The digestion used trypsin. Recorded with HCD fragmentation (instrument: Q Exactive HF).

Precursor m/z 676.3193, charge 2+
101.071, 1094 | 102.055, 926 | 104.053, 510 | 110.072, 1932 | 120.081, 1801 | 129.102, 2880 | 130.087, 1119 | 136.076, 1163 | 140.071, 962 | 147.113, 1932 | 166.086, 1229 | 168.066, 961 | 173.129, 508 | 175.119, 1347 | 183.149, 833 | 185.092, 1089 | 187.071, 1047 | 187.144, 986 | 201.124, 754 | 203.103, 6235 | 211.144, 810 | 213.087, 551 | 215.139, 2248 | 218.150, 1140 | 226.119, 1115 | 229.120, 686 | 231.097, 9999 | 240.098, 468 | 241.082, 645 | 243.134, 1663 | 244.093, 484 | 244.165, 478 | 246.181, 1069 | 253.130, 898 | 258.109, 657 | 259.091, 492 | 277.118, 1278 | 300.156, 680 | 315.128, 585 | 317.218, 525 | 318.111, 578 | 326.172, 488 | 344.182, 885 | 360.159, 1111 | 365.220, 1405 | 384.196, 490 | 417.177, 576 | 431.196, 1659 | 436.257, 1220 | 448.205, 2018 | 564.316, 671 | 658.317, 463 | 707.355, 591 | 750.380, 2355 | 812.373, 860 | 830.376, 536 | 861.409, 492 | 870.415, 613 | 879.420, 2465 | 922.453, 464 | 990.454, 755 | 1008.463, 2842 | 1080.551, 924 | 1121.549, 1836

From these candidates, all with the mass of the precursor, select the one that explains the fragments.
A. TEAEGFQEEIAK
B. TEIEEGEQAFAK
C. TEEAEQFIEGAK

Option B, TEIEEGEQAFAK.

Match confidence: high
Fragment annotation:
imm Q: 101.071
imm E: 102.055
imm F: 120.081
y1-H2O: 129.102
y1-NH3: 130.087
y1: 147.113
int EG: 187.071
y2-NH3: 201.124
a2: 203.103
b2-H2O: 213.087
int EI-CO: 215.139
y2: 218.150
b2: 231.097
int EQ-H2O: 240.098
int EE-H2O: 241.082
int EI: 243.134
int EQ: 258.109
int EE: 259.091
int GEQ: 315.128
b3-H2O: 326.172
b3: 344.182
y3: 365.220
y4: 436.257
y5: 564.316
y7: 750.380
y8-H2O: 861.409
y8: 879.420
y9-H2O: 990.454
y9: 1008.463
y10: 1121.549